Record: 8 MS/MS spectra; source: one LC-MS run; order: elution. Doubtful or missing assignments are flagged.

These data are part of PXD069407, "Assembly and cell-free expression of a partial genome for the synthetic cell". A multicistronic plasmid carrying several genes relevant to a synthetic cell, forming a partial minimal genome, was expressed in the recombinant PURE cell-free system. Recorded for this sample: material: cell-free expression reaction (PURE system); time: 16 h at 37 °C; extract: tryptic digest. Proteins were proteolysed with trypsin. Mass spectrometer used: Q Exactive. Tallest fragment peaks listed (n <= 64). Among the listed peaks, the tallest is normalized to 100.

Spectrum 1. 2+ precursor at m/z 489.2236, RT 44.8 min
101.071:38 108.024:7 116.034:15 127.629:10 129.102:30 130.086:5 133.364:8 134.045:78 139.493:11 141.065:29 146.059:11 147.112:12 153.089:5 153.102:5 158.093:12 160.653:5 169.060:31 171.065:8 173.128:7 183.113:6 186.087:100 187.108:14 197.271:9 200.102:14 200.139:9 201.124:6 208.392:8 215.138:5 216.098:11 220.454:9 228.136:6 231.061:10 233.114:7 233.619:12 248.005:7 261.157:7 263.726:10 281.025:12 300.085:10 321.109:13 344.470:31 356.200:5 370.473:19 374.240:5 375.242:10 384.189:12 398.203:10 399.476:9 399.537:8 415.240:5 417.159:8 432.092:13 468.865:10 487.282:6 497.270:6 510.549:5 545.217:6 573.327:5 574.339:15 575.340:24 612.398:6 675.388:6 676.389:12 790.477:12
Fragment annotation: y1 +D 134.045, y2 +V 233.114, b2 +IS 201.124, y1-H2O 116.034, b2-H2O 183.113, b4-H2O 398.203, b5-H2O 497.270, a2 173.128, imm(Q) 101.071
Suggested sequence: ISQSVDDVD (possible, 55%)
Observed mass: 976.433 Da

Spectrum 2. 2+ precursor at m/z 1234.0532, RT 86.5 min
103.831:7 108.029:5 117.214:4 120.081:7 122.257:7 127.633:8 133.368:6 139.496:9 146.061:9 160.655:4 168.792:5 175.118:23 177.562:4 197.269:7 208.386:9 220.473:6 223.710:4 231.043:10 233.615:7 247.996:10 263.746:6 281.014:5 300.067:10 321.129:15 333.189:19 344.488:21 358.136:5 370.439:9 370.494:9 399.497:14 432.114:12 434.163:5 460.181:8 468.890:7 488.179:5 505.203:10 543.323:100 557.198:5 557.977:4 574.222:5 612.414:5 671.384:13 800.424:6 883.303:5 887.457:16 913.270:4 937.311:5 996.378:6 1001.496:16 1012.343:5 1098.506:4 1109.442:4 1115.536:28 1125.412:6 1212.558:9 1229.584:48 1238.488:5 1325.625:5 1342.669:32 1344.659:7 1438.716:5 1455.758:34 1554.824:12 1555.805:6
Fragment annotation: y1 +R 175.118, y3 +GT 333.189, y5 +PI 543.323, y6 +Q 671.384, y7 +E 800.424, y8 +S 887.457, y9 +N 1001.496, y10 +N 1115.536, y11 +N 1229.584, y12 +L 1342.669, y13 +L 1455.758, y14 +V 1554.824, b4 434.163, b5 +A 505.203, b6 +C[Glutathione] 913.270, b7 +V 1012.343, b8 +L 1125.412, y10-NH3 1098.506, y11-NH3 1212.558, y12-NH3 1325.625, y13-NH3 1438.716, b5-NH3 488.179, int. DGNA 358.136, imm(F) 120.081
Suggested sequence: FDGNAC[Glutathione]VLLNNNSEQPIGTR (probable, 90%)
Chemical formula: C100H159N31O38S2
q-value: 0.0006
Observed mass: 2466.092 Da
Order not shown by the fragments: F1-N4, P16-I17, G18-T19

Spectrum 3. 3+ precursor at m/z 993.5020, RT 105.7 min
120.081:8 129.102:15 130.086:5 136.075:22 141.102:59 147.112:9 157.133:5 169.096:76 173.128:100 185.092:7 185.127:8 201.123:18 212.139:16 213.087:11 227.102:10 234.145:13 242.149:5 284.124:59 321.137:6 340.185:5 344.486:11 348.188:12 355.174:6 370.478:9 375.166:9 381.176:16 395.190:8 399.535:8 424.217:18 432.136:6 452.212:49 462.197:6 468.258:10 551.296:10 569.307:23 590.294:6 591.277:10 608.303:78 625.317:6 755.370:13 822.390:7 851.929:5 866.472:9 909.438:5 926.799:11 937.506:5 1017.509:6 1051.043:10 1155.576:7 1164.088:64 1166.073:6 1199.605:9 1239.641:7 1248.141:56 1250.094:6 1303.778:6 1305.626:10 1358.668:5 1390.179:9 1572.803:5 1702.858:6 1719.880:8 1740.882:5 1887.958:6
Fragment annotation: y1 +K 147.112, y2 +S 234.145, y3 +N 348.188, y5 +PY 608.303, y6 +F 755.370, y8 +YV 1017.509, y11 +PIM 1358.668, y14 +TSR 1702.858, y14 2+ 851.929, y15 2+ +D 909.438, y18 2+ +LGL 1051.043, y20 2+ +PE 1164.088, y21 2+ +A 1199.605, y22 2+ +P 1248.141, y23 2+ +D 1305.626, y25 3+ +PA 926.799, b2 +SI 201.123, y1-H2O 129.102, y1-NH3 130.086, y5-H2O 590.294, y5-NH3 591.277, y20-NH3 2+ 1155.576, y22-NH3 2+ 1239.641, a2 173.128, int. PA-CO 141.102, int. PA 169.096, int. DP-CO 185.092, int. DP 213.087, int. PE 227.102, int. PAD 284.124, int. PEL 340.185, int. PYN 375.166, int. PADP 381.176, int. PAPE 395.190, int. PADPA 452.212, int. PYNS 462.197, int. PELGLD 625.317, imm(F) 120.081, imm(Y) 136.075
Suggested sequence: SIPADPAPELGLDTSRPIMYVFPYNSK (likely, 75%)
Observed mass: 2977.484 Da

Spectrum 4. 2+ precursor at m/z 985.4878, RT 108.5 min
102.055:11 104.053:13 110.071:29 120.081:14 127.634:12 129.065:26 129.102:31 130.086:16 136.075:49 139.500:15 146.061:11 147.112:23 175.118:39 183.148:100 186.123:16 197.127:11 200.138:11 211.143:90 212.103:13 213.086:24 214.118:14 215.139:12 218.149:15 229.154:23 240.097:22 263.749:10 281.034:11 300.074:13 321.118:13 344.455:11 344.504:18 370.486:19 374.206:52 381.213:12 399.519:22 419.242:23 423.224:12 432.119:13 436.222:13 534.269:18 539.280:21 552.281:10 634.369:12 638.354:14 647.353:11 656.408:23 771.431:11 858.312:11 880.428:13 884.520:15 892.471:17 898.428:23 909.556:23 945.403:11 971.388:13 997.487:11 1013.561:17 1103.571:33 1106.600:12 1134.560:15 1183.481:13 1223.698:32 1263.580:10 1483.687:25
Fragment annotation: y1 +K 147.112, y2 +A 218.149, y3 +Y 381.213, y5 +GT 539.280, y6 +V 638.354, y8 +ME 898.428, y9 +V 997.487, y10 +H 1134.560, y11 +E 1263.580, y13 +GY 1483.687, y15 2+ +YI 880.428, b2 +PI 211.143, b3 +Y 374.206, y1-H2O 129.102, y1-NH3 130.086, y2-H2O 200.138, a2 183.148, imm(E) 102.055, imm(M) 104.053, imm(H) 110.071, imm(Y) 136.075
Suggested sequence: PIYIGYEHVMEVGTYAK (confident, 99%)
Chemical formula: C92H136N20O26S
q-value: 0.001
Observed mass: 1968.961 Da
Order not shown by the fragments: P1-I2, G5-Y6, M10-E11, G13-T14

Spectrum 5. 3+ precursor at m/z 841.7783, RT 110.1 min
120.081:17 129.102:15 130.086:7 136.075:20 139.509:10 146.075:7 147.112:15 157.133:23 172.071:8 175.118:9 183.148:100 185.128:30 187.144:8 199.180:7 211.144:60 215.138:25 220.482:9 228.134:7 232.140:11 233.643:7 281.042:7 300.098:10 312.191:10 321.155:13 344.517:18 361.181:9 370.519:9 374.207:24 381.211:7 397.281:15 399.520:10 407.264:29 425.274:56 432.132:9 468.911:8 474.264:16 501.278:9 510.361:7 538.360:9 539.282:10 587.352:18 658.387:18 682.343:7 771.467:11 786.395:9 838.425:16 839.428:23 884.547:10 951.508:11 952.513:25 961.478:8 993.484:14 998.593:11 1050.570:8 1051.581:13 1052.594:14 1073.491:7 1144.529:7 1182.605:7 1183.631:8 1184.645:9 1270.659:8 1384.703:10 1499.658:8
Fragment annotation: y1 +K 147.112, y3 +YA 381.211, y5 +GT 539.282, y13 1499.658, y17 2+ 993.484, b2 +PI 211.144, b3 +T 312.191, b4 +L 425.274, b5 +I 538.360, y1-H2O 129.102, y1-NH3 130.086, b4-H2O 407.264, a2 183.148, a4 397.281, a5 510.361, int. PIY 374.207, imm(Y) 136.075
Suggested sequence: PITLIPIYIGYEHVM[Oxidation]EVGTYAK (probable, 85%)
Chemical formula: C119H183N25O33S
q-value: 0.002
Observed mass: 2522.313 Da
Order not shown by the fragments: P1-I2, P6-I9, G10-V17, G18-T19, Y20-A21

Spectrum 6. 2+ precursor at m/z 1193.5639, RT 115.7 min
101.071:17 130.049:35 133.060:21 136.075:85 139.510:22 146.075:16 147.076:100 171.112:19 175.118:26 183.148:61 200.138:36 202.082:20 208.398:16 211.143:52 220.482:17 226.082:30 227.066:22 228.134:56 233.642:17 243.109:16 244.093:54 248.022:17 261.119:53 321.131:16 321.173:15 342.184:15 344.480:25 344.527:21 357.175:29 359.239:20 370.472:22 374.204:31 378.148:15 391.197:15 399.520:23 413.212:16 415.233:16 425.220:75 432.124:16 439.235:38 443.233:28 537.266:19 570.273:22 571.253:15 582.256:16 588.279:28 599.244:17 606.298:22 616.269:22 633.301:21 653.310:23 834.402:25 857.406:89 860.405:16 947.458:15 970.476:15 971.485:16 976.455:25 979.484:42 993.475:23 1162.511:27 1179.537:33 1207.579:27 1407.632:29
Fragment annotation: y1 +Q 147.076, y2 +N 261.119, y3 +L 374.204, y4 +Y 537.266, y8 979.484, y10 +PM 1207.579, b2 +NL 228.134, b4 +GQ 413.212, b6 +GY 633.301, b9 +VNF 993.475, b11 +GE 1179.537, b13 +PM 1407.632, y1-NH3 130.049, y2-H2O 243.109, y2-NH3 244.093, y3-NH3 357.175, b6-NH3 616.269, b9-NH3 976.455, b11-NH3 1162.511, a2 200.138, int. LG 171.112, int. PL-CO 183.148, int. PL 211.143, int. MPL 342.184, int. YLN 391.197, int. PMPL 439.235, int. PLMT 443.233, int. PMPLM 570.273, int. PLMTY 606.298, imm(Q) 101.071, imm(Y) 136.075
Suggested sequence: NLGQGYVNFGEPMPLMTYLNQ (confident, 99%)
Chemical formula: C107H160N26O32S2
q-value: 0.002
Observed mass: 2385.113 Da
Order not shown by the fragments: N1-L2, G3-Q4, G5-Y6, V7-F9, G10-E11, P12-M13, P14-T17

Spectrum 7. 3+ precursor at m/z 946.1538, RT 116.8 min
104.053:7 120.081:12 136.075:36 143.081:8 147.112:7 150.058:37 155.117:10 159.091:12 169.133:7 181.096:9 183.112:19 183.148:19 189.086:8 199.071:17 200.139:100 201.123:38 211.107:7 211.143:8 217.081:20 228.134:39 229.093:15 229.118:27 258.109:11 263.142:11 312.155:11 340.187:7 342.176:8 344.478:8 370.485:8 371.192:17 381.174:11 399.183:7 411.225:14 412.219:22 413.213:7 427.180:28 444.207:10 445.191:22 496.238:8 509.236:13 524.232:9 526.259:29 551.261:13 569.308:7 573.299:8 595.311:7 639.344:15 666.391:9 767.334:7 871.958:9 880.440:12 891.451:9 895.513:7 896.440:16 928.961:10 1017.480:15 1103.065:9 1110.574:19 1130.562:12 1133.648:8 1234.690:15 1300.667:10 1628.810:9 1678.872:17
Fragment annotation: y1 +M 150.058, y2 +L 263.142, b2 +ES 217.081, b4 +ID 445.191, b10 1110.574, b15 1678.872, b2-H2O 199.071, b3-H2O 312.155, b4-H2O 427.180, b5-H2O 524.232, b11-H2O 2+ 595.311, a2 189.086, int. AAD 258.109, int. PIE 340.187, int. NNI 342.176, int. IAAD 371.192, int. PIEA 411.225, int. PTVN 412.219, int. NNIA 413.213, int. PTVNN 526.259, int. PAWLT 569.308, int. PTVNNI 639.344, int. PIEAVR 666.391, imm(M) 104.053, imm(W) 159.091
Suggested sequence: ESIDPIEAVRPAWLTPTVNNIAADLM (possible, 60%)
Observed mass: 2835.440 Da

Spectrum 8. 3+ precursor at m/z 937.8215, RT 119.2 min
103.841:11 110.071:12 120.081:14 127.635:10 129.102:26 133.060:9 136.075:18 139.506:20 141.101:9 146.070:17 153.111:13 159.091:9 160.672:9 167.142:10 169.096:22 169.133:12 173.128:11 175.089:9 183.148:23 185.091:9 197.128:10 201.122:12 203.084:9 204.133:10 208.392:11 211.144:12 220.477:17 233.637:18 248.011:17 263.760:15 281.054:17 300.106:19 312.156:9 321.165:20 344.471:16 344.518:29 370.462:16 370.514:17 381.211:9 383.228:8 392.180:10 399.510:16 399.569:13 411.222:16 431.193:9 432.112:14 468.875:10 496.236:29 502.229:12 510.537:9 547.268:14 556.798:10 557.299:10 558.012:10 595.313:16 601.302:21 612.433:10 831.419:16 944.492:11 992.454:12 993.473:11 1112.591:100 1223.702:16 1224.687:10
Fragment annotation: y2 +GK 204.133, y5 +LDD 547.268, y8 +NGI 831.419, y9 +I 944.492, y11 +PA 1112.591, y11 2+ 556.798, b2 +AM 203.084, b4 +LD 431.193, b5 +A 502.229, b6 +V 601.302, y1-H2O 129.102, a2 175.089, int. PVD 312.156, int. PSPV 381.211, int. IDY 392.180, int. PVDV 411.222, int. PSPVD 496.236, imm(Y) 136.075, y11 2+ iso1 557.299
Suggested sequence: AMLDAVIDYLPSPVDVPAINGILDDGK (probable, 90%)
Chemical formula: C126H203N29O41S
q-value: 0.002
Observed mass: 2810.443 Da
Order not shown by the fragments: A1-M2, L3-D4, I7-V16, P17-A18, N20-I22, L23-D25, G26-K27